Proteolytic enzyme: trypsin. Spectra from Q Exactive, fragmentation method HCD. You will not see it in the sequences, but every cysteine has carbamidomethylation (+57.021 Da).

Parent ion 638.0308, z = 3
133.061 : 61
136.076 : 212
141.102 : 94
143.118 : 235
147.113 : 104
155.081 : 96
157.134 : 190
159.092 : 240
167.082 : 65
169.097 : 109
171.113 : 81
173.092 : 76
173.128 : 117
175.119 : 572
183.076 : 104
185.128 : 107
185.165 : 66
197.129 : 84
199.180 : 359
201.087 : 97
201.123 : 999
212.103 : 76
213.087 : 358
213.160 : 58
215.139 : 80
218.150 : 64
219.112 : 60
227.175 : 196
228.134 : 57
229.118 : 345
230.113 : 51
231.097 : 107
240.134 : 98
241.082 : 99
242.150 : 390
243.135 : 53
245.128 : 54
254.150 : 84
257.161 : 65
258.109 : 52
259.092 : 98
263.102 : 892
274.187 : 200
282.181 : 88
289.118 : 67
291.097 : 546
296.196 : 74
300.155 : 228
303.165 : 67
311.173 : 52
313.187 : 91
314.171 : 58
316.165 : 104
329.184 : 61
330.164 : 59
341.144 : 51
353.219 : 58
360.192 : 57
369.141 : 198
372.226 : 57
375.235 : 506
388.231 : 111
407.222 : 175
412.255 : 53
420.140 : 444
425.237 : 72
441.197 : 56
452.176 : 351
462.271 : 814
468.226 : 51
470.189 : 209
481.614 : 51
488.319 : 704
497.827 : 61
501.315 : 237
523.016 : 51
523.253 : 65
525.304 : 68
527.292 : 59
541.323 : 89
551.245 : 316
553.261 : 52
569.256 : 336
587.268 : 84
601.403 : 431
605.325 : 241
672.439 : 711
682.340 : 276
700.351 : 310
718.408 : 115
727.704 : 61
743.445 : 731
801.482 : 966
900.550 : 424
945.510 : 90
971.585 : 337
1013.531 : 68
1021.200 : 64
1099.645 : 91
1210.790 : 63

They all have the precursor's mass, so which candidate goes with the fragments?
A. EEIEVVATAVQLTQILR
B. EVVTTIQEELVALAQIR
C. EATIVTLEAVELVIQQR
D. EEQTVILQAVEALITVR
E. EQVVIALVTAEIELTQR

EEQTVILQAVEALITVR, listed as D.

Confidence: 99%
Interpreted peaks:
175.12: y1
231.10: a2
241.08: b2-18
257.16: y2-17
259.09: b2
274.19: y2
300.16: int(AVE)
311.17: int(QTV-18)
313.19: int(LQA)
314.17: int(EAL)
329.18: int(QTV)
369.14: b3-18
375.24: y3
412.26: int(LQAV)
470.19: b4-18
488.32: y4
541.32: y10-18^2+
569.26: b5-18
587.27: b5
601.40: y5
672.44: y6
682.34: b6-18
700.35: b6
801.48: y7
900.55: y8
971.59: y9
1099.65: y10